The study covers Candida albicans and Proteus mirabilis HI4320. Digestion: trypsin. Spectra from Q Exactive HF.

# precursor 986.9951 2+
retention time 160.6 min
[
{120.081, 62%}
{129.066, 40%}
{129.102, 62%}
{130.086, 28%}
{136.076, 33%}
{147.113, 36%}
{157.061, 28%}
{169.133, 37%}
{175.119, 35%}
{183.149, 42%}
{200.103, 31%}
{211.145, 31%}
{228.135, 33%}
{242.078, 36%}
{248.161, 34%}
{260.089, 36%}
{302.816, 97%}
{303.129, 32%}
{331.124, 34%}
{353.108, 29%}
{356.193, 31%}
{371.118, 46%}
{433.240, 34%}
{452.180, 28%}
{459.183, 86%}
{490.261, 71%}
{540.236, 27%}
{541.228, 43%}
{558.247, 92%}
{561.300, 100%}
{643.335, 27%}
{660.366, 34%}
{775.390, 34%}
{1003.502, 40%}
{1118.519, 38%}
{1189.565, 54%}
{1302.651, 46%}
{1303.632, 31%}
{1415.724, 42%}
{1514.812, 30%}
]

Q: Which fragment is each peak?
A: 147.113 = y1 +K; 248.161 = y2 +T; 433.240 = y4 +NA; 490.261 = y5 +G; 561.300 = y6 +A; 660.366 = y7 +V; 775.390 = y8 +D; 1003.502 = y10 +ID; 1118.519 = y11 +D; 1189.565 = y12 +A; 1302.651 = y13 +I; 1415.724 = y14 +I; 1514.812 = y15 +V; 260.089 = b3 +N(+0.98)SG; 331.124 = b4 +A; 459.183 = b5 +Q; 558.247 = b6 +V; 129.102 = y1-H2O; 130.086 = y1-NH3; 643.335 = y7-NH3; 242.078 = b3-H2O; 540.236 = b6-H2O; 541.228 = b6-NH3; 303.129 = a4; 129.066 = GA internal; 200.103 = AQ internal; 228.135 = QV internal; 356.193 = GAQV internal

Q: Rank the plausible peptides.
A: N(+0.98)SGAQVIIADIDDVAGNATK [very likely, 95%]